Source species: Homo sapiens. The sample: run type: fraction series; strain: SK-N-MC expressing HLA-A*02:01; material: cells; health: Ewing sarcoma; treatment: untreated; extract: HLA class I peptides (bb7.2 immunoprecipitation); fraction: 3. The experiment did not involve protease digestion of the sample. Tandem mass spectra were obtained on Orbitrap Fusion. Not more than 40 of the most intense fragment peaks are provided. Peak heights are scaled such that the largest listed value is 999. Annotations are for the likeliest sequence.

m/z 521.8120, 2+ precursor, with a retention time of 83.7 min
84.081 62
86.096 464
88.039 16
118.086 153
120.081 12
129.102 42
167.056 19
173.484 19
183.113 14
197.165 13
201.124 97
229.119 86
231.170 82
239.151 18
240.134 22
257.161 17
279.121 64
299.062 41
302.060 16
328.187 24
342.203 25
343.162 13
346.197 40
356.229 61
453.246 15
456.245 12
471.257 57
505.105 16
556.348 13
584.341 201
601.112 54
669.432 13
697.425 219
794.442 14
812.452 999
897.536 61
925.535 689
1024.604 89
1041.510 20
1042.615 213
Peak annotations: 118.086 [y(1) +V] | 231.170 [y(2) +L] | 346.197 [y(3) +D] | 257.161 [b(2) +KQ] | 356.229 [b(3) +V] | 471.257 [b(4) +D] | 584.341 [b(5) +L] | 697.425 [b(6) +I] | 812.452 [b(7) +D] | 925.535 [b(8) +L] | 328.187 [y(3)-H2O] | 239.151 [b(2)-H2O] | 240.134 [b(2)-NH3] | 453.246 [b(4)-H2O] | 794.442 [b(7)-H2O] | 556.348 [a(5)] | 669.432 [a(6)] | 897.536 [a(8)] | 1042.615 [precursor] | 201.124 [int(DL-CO)] | 229.119 [int(DL)] | 342.203 [int(DLI)] | 343.162 [int(QVD)] | 456.245 [int(QVDL)] | 84.081 [imm. K-NH3] | 86.096 [imm. L/I] | 88.039 [imm. D]
Best hit: KQVDLIDLV
Assignment confidence: high, 99%
Elemental formula: C47H83N11O15 | Intensity explained: 90% | Protein match: General transcription factor 3C polypeptide 4 (GTF3C4, Q9UKN8) | Residues: 535-543 | Organism: Homo sapiens | Residues the ladder does not order: K1-Q2